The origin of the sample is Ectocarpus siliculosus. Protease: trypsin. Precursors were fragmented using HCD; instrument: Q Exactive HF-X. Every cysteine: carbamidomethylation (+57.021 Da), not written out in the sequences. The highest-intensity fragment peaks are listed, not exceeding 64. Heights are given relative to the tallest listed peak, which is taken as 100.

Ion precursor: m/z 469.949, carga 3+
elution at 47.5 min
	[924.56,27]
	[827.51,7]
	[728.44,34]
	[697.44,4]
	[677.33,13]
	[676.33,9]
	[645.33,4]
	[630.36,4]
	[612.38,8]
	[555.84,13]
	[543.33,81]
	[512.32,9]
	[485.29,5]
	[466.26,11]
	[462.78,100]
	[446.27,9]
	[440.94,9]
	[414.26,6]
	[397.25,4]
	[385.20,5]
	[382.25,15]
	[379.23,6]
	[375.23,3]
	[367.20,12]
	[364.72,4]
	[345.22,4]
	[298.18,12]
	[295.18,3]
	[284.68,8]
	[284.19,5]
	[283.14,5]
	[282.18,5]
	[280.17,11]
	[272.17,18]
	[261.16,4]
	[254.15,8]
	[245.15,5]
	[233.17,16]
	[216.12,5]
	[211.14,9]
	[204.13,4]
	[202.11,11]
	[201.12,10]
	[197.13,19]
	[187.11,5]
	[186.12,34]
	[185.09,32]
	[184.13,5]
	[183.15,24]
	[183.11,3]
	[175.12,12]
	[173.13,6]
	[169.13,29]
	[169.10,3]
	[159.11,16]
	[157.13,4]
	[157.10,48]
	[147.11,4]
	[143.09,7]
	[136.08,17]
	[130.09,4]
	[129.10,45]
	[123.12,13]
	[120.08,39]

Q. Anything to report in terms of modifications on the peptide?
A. No modifications to list.

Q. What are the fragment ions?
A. y1 +R (175.12), y3 +LG (345.22), y4 +T (446.27), y5 +P (543.33), y5^2+ (272.17), y7 +GK (728.44), y7^2+ (364.72), y8 +V (827.51), y8^2+ (414.26), y9 +P (924.56), y9^2+ (462.78), y10^2+ +V (512.32), y11^2+ +S (555.84), y12^2+ +I (612.38), y13^3+ +P (440.94), b2 +SP (185.09), b3 +I (298.18), b4 +S (385.20), b3-H2O (280.17), b4-H2O (367.20), b5-H2O (466.26), a2 (157.10), internal SV-CO (159.11), internal SV-H2O (169.10), internal VP-CO (169.13), internal IS-CO (173.13), internal IS-H2O (183.11), internal PI-CO (183.15), internal GK (186.12), internal SV (187.11), internal VP (197.13), internal IS (201.12), internal PI (211.14), internal PVG (254.15), internal PVGK (382.25), internal PISV (397.25)

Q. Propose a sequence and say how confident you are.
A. SPISVPVGKPTLGR
P(correct): 0.99